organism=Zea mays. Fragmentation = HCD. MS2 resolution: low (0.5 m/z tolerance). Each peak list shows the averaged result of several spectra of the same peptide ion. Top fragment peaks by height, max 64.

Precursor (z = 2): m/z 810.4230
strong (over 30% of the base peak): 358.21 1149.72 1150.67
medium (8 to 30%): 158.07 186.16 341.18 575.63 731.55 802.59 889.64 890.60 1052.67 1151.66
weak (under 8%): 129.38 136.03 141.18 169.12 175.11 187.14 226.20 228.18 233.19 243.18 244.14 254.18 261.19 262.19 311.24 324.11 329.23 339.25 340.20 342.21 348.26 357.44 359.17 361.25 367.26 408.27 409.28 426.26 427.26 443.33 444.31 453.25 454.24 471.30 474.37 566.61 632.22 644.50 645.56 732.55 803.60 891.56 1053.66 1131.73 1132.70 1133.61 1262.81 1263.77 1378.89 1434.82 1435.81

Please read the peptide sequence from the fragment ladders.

The precursor m/z of 810.4230 at charge 2+ translates to a neutral mass of 1618.831 Da.

y series, reading in from the C-terminus, initial value water plus a proton (19.018):
y1 175.11: +156.09 = R
y2 262.19: +87.08 = S
y3 361.25: +99.06 = V
y4 474.37: +113.12 = L/I
y6 644.50: +170.13 = a gap consistent with A + V, or G + L/I
y7 731.55: +87.05 = S
y8 802.59: +71.04 = A
y9 889.64: +87.05 = S
y10 1052.67: +163.03 = Y
y11 1149.72: +97.05 = P
y12 1262.81: +113.09 = L/I
y14 1434.82: +172.01 = a gap consistent with A + T, or D + G
Last y -> MH+ (whole peptide): 185.02 = a gap consistent with A + N, or G + K/Q

b ions in order from the N-terminus, measured from a proton (1.007):
b2 186.16: +185.15 = a gap consistent with A + N, or G + K/Q
b3 243.18: +57.02 = G
b4 358.21: +115.03 = D
b5 471.30: +113.09 = L/I

From these steps alone: (185.15 Da)GDLPYSAS(170.13 Da)LVSR. L stands for leucine or isoleucine, which have the same mass.

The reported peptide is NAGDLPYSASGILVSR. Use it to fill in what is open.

185.15 Da is NA, whose residues add up to 185.080.
170.13 Da is GI, whose residues add up to 170.106.
Its calculated mass is 1618.831 Da, and the precursor gives 1618.831.

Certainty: secure, 99%
Assignments: 175.11 y1; 262.19 y2; 361.25 y3; 474.37 y4; 644.50 y6; 731.55 y7; 802.59 y8; 889.64 y9; 1052.67 y10; 1149.72 y11; 575.63 y11++; 1262.81 y12; 1434.82 y14; 186.16 b2; 243.18 b3; 358.21 b4; 471.30 b5; 244.14 y2-H2O; 1131.73 y11-H2O; 1132.70 y11-NH3; 169.12 b2-NH3; 226.20 b3-NH3; 340.20 b4-H2O; 341.18 b4-NH3; 453.25 b5-H2O; 454.24 b5-NH3; 443.33 a5; 158.07 a2 or y1-NH3; 136.03 immonium Y; 359.17 b4 isotope; 645.56 y6 isotope; 732.55 y7 isotope; 803.60 y8 isotope; 890.60 y9 isotope; 1053.66 y10 isotope; 1133.61 y11-NH3 isotope; 1150.67 y11 isotope; 1263.77 y12 isotope; 1435.81 y14 isotope